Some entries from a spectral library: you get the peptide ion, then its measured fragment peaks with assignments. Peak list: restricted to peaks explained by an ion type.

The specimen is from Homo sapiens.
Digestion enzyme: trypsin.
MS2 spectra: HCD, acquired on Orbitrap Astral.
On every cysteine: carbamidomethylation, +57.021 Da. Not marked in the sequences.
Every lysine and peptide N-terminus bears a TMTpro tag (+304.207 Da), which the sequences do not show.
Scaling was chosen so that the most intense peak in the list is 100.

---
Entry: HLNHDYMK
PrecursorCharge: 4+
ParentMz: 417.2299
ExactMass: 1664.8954
mz: [110.07, 136.08, 221.64, 253.09, 269.49, 278.18, 305.21, 307.83, 335.20, 367.13, 403.73, 414.28, 442.27, 451.32, 452.24, 452.73, 461.25, 542.78, 555.36, 582.36, 669.40, 745.42]
intensity: [78, 70, 13, 14, 7, 13, 30, 18, 7, 6, 20, 6, 21, 100, 7, 20, 97, 7, 16, 20, 17, 5]
annotation: ["imm(H)", "imm(Y)", "b1^2+", "internal HD", "b4^3+", "b2^2+", "intact tag", "b5^3+", "b3^2+", "internal NHD", "b4^2+", "a1", "b1", "y1", "b5-18^2+", "b5-17^2+", "b5^2+", "b6^2+", "b2", "y2", "b3", "y3"]
Probability correct: 99%